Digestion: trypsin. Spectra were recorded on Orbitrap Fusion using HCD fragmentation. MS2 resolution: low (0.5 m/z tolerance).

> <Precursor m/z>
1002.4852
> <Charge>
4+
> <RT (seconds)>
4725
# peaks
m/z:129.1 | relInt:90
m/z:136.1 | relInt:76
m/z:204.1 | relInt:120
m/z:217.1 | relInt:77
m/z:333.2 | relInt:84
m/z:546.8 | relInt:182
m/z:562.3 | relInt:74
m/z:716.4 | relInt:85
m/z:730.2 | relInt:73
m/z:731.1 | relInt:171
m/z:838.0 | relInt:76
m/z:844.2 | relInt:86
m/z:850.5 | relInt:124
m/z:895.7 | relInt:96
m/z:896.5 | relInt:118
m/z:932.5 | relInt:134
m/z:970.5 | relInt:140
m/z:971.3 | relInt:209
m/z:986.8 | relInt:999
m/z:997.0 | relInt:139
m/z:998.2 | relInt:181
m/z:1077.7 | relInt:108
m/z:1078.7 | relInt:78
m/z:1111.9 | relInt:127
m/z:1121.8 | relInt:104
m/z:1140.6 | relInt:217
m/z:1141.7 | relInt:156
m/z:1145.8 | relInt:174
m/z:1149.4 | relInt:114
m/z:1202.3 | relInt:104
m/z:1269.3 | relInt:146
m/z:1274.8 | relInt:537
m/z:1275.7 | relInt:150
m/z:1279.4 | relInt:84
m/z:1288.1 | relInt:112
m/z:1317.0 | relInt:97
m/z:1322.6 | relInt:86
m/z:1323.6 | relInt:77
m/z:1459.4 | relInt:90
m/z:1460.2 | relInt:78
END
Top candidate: M[Oxidation]RHYEIVFMVHPDQSEQVPGMIERYTAAITGAEGK
How sure: favoured
Competing matches: MRHYEIVFM[Oxidation]VHPDQSEQVPGMIERYTAAITGAEGK (outside chance)
Peak annotations (top candidate): 204.1 = y2, 333.2 = y3, 562.3 = y6, 932.5 = y18++, 997.0 = y19++, 1274.8 = y24++, 850.5 = y24+++, 546.8 = b8++, 1322.6 = b10, 730.2 = b11++, 1121.8 = b18++, 1111.9 = b28+++, 1149.4 = b29+++, 1202.3 = b31+++, 129.1 = y1-H2O, 998.2 = p-H2O++++, 136.1 = immonium Y, 1323.6 = b10 M+1